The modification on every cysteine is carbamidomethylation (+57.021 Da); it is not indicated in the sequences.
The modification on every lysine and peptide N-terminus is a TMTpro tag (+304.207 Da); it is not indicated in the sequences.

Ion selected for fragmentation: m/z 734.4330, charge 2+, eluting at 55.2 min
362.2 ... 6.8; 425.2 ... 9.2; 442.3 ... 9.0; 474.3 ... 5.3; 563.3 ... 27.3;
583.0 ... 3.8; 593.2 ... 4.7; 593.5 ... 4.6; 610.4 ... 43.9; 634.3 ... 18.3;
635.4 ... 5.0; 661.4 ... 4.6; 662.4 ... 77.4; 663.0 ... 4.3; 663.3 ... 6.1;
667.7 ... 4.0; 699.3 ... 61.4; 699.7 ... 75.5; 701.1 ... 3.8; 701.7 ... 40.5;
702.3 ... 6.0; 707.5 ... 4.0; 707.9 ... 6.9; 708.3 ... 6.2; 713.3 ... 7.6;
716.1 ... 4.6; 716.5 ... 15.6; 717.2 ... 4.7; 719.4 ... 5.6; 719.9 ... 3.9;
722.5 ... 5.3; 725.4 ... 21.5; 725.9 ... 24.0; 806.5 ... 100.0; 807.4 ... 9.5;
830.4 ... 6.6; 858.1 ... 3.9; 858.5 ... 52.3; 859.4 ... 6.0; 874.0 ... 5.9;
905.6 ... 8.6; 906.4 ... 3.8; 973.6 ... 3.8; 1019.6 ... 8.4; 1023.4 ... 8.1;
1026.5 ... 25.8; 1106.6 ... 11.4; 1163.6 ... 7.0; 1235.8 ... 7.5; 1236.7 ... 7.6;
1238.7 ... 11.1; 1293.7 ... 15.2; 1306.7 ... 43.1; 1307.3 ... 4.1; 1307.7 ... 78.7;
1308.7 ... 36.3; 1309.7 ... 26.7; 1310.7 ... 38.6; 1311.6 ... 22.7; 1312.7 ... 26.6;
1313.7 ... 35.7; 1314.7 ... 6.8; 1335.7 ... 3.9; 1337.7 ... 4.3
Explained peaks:
| m/z | ion |
|---|---|
| 442.3 | y4 |
| 610.4 | y6 +PA |
| 806.5 | y8 +PV |
| 905.6 | y9 +V |
| 1019.6 | y10 +N |
| 1106.6 | y11 +S |
| 362.2 | b1 +G |
| 563.3 | b3 +SN |
| 662.4 | b4 +V |
| 858.5 | b6 +PV |
| 1026.5 | b8 +PA |
| 1293.7 | b11 +PAV |
| 425.2 | y4-NH3 |
| 634.3 | a4 |
| 725.4 | p-H2O^2 |
| 807.4 | y8+i |
| 859.4 | b6+i |
Matches:
1. GSNVPVPAPAVR (confident, 99%)
Modified residues: only the fixed ones
Calculated monoisotopic mass: 1466.8530 Da
Species: Streptomyces formicae
Measured neutral mass: 1466.851 Da

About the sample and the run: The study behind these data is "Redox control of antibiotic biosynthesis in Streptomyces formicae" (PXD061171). The biological material was derived from Streptomyces formicae. Digestion: trypsin. The peptide ions were fragmented by CID; the mass spectrometer was Orbitrap Eclipse. Low-resolution MS/MS; allow 0.5 m/z on fragment masses.